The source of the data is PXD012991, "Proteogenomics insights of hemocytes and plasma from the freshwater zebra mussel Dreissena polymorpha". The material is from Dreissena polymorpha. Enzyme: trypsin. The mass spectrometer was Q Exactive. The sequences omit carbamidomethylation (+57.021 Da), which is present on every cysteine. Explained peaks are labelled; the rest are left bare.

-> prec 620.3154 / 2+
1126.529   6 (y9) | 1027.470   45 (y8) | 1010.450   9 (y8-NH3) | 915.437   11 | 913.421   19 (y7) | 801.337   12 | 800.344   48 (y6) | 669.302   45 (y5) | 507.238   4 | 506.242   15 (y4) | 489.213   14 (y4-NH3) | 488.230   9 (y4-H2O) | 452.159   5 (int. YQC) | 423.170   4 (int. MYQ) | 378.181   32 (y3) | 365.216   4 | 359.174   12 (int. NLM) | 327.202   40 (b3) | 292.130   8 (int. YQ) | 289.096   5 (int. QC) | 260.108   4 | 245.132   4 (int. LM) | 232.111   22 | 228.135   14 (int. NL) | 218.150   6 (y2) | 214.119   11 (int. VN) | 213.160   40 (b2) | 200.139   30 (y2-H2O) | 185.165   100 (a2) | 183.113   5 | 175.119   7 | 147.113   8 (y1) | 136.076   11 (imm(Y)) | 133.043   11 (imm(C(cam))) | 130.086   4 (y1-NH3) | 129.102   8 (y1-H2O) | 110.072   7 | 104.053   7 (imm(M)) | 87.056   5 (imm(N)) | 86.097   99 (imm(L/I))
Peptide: IVNLMYQCAK
Reliability: 99%
Modifications: only the fixed ones
Formula: C54H90N14O15S2
Theoretical neutral mass: 1238.6152 Da
Mass error: +0.9 ppm
Backbone bonds with an ion: 9 of 9
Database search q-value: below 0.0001
Observed mass: 1238.616 Da
Order not fixed by the main ion series: none